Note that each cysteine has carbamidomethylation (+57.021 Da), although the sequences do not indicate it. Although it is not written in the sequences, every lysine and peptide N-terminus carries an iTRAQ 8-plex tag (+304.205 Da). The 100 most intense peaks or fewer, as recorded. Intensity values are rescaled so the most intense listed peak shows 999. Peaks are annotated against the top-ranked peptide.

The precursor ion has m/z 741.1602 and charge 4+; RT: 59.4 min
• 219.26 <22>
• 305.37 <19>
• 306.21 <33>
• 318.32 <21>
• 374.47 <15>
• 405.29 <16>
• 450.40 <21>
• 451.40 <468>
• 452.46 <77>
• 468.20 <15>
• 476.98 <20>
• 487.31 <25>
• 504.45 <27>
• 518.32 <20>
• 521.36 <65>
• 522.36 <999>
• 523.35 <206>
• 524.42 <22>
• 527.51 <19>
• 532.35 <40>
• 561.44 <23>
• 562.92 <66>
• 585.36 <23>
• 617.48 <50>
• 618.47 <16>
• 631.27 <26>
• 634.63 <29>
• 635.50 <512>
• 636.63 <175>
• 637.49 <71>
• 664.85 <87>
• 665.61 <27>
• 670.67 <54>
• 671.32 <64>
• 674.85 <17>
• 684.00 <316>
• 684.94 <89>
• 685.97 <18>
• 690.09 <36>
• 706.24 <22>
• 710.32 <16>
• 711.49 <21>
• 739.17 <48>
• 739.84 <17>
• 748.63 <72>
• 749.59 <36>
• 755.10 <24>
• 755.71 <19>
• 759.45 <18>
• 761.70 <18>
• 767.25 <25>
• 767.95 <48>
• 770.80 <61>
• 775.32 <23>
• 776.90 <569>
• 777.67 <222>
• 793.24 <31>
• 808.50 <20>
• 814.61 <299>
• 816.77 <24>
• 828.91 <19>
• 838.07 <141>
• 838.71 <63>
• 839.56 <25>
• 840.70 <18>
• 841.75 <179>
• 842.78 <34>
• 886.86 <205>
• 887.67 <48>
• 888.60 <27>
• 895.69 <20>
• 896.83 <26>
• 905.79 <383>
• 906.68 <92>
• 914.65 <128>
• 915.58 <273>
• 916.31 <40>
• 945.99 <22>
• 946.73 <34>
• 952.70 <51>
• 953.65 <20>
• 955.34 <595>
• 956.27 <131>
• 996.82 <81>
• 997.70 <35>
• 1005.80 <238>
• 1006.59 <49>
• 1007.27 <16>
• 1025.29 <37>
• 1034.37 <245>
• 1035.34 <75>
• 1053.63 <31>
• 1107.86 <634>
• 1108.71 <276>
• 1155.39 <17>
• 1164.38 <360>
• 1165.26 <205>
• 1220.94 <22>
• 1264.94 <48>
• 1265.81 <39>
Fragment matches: 451.40 y1, 522.36 y2, 635.50 y3, 748.63 y4, 952.70 y6, 1053.63 y7, 776.90 b10²⁺, 841.75 b11²⁺, 905.79 b12²⁺, 955.34 b13²⁺, 1005.80 b14²⁺, 1034.37 b15²⁺, 1107.86 b16²⁺, 1164.38 b17²⁺, 1220.94 b18²⁺, 617.48 y3-H2O, 996.82 b14-H2O²⁺, 452.46 y1 iso1, 523.35 y2 iso1, 618.47 y3-H2O iso1, 636.63 y3 iso1, 749.59 y4 iso1, 953.65 y6 iso1
Peptide call: YLEEERPFAIEQVTGM[Oxidation]LLAK - almost certain, 99%
PTMs: oxidation on M16; Mass error: -0.9 ppm; Bond coverage: 10 of 19; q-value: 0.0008; Neutral mass: 2960.612 Da; Stretches of unproven order: Y1-I10

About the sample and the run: organism=Rattus rattus. Sample details: material: INS-1E insulinoma cells; strain: INS-1E. Digested with trypsin. MS instrument: LTQ Orbitrap Velos | fragmentation: CID. Low-resolution MS/MS; allow 0.5 m/z on fragment masses.